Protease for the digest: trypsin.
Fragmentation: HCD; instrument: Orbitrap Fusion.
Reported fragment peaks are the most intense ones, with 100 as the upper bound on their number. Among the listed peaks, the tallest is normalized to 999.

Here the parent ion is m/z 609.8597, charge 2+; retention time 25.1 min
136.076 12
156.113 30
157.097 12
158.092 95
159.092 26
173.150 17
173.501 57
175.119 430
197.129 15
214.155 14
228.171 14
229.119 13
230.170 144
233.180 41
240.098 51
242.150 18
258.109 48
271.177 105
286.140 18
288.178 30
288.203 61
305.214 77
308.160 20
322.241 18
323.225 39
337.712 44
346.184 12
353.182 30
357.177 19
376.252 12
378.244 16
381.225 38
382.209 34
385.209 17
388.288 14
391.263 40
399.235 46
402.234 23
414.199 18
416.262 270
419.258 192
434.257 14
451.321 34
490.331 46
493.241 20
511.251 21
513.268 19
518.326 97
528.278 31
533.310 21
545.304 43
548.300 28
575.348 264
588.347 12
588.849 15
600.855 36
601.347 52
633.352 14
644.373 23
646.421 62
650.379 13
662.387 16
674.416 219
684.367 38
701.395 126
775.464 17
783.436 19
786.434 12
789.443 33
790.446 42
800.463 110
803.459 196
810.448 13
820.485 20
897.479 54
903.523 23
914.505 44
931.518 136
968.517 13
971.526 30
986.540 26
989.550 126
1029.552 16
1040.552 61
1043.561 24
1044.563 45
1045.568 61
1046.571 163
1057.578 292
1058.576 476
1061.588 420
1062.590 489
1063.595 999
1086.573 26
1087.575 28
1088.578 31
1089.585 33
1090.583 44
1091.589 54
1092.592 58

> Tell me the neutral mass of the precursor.
Neutral mass: 1217.705 Da; formula: (m/z − 1.00728) × 2.

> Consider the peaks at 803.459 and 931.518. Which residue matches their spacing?
Gap: 128.059 | Match: glutamine (Q) | Residue mass: 128.059

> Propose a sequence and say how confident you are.
- (+304.21)-NVGVEQLR | 0.99

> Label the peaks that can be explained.
y1 (175.119), y3 (416.262), b3 (575.348), b4 (674.416), b5 (803.459), b1 (419.258), b6 (931.518), y6 (701.395), y7 (800.463), y2-NH3 (271.177), b2 (518.326), y1-NH3 (158.092), tag ion (305.214), a4 (646.421), y2 (288.203), p-NH3 2+ (601.347), y3-NH3 (399.235), a2 (490.331), y4 (545.304), a1 (391.263), y6-NH3 (684.367), p-H2O 2+ (600.855), y4-NH3 (528.278), a6 (903.523), y5 (644.373), int VEQ (357.177), y7-NH3 (783.436), int GVE (286.140), int GVEQ (414.199), a5 (775.464), int VGVE (385.209), b5-NH3 (786.434)

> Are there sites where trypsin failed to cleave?
No, none.

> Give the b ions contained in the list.
b1, b2, b3, b4, b5 and b6.

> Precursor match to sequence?
The expected m/z is 609.8599, making the error -0.4 ppm.

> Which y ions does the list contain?
y1, y2, y3, y4, y5, y6 and y7.